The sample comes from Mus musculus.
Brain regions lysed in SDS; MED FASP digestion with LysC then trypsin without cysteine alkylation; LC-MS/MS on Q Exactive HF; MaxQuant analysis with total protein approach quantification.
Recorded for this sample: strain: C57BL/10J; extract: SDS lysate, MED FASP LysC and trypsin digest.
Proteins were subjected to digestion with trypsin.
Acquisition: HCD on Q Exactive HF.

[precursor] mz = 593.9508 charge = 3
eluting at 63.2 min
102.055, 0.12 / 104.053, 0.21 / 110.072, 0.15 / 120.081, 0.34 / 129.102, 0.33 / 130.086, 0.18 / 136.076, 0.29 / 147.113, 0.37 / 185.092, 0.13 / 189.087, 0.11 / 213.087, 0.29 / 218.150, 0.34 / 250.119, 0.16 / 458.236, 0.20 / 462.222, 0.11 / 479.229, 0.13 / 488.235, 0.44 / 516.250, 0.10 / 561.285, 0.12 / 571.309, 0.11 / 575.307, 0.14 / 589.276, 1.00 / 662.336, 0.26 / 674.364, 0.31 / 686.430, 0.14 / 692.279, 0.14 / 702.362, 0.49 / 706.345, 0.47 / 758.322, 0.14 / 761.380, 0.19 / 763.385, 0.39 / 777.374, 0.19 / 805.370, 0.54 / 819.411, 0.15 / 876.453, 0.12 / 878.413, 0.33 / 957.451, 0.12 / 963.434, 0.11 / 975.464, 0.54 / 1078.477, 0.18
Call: SRDVMICPDTSLEDAK (0.99)
Mass error: +7.1 ppm; Explained intensity: 74%; Bond coverage: 11 of 15; Protein's organism: Mus musculus; Observed mass: 1778.831 Da; Specificity: one end was not made by the enzyme; Order not fixed by the main ion series: S1-V4, E13-D14
Fragment matches:
* 102.055 = imm(E)
* 104.053 = imm(M)
* 129.102 = y1-H2O
* 130.086 = y1-NH3
* 147.113 = y1
* 185.092 = internal PD-CO
* 189.087 = internal TS
* 213.087 = internal PD
* 218.150 = y2
* 458.236 = b4
* 462.222 = y4
* 479.229 = y9-H2O++
* 488.235 = y9++
* 561.285 = a5
* 575.307 = y5
* 589.276 = b5
* 662.336 = y6
* 674.364 = a6
* 702.362 = b6
* 763.385 = y7
* 777.374 = a7
* 805.370 = b7
* 878.413 = y8
* 957.451 = y9-H2O
* 975.464 = y9
* 1078.477 = y10